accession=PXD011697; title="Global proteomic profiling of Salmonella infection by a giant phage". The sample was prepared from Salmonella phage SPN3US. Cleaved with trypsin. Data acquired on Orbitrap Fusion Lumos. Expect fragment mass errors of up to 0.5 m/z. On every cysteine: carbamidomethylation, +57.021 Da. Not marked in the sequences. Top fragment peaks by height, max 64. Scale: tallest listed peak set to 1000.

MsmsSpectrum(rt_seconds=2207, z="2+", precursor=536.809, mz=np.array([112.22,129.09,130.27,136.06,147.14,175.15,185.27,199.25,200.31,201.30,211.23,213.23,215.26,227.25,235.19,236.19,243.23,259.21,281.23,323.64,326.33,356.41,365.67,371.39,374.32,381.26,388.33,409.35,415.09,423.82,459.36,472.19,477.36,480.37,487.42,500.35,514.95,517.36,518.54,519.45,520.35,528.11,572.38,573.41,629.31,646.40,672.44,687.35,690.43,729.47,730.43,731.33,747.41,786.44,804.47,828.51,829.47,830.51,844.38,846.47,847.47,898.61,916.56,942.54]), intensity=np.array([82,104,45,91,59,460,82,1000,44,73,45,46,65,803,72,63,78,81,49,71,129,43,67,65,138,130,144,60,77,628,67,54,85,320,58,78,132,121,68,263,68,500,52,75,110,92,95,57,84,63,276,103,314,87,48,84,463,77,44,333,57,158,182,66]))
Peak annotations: 199.25 is a2, 227.25 is b2, 423.82 is y7++, 528.11 is precursor-H2O++, 829.47 is y7-NH3, 175.15 is y1, 846.47 is y7, 480.37 is y8++, 747.41 is y6, 730.43 is y6-NH3, 898.61 is b8, 388.33 is y3, 374.32 is y6++, 326.33 is b3, 517.36 is y4, 629.31 is y5-NH3, 731.33 is y6-NH3 isotope, 646.40 is y5, 828.51 is y7-H2O, 259.21 is y4++, 500.35 is y4-NH3, 830.51 is y7-NH3 isotope, 942.54 is y8-NH3, 729.47 is y6-H2O, 409.35 is b4-H2O, 847.47 is y7 isotope
Potential peptides:
- LIVTEEGRR 0.99
Mods: none | Formula: C45H81N15O15 | Calculated mass: 1071.6037 Da | Backbone bonds with an ion: 7 of 8 | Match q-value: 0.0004 | Source protein: Putative DNA-directed RNA polymerase beta subunit 1 (SPN3US_0023, G5DEB6) | Position in protein: 251-259 | Protein's organism: Salmonella phage | Observed mass: 1071.603 Da | Order taken from the database: G7-R8